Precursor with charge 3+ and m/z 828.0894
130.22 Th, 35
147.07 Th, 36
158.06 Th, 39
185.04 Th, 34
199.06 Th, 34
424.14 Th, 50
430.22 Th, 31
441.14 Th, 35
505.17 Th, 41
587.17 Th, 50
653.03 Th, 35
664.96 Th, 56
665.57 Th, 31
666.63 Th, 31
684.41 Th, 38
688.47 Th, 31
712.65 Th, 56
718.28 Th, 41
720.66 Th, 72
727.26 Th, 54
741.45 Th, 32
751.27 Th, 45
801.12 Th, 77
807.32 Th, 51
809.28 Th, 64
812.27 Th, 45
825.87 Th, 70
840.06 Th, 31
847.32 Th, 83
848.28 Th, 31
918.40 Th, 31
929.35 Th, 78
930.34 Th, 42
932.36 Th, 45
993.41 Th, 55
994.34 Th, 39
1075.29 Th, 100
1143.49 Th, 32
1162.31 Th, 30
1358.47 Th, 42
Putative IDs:
* SDRLDLM(ox)VESLTIGAM(ox)NVSSAIK: secure
Mods: oxidation on M7 and oxidation on M16 | Elemental formula: C103H180N28O38S2 | Calculated mass: 2481.2455 Da | Precursor error: +0.4 ppm | Share of listed intensity explained: 40% | Species: Trichodesmium erythraeum | Observed mass: 2481.246 Da | Residues the ladder does not order: S1-D5, L6-M7, V8-E9, L11-I13, G14-A15, N17-V18, S19-I22
Interpreted peaks: y1 at 147.07; y5 at 505.17; y7 at 718.28; y10 at 993.41; b5 at 587.17; b7 at 847.32; b7++ at 424.14; b9 at 1075.29; b10 at 1162.31; b15++ at 809.28; b8-NH3 at 929.35; b7 isotope at 848.28; b8-NH3 isotope at 930.34; y10 isotope at 994.34

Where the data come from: Organism of origin: Trichodesmium erythraeum IMS101. Digest: trypsin. The data come from Orbitrap Fusion. MS2 resolution: low (0.5 m/z tolerance).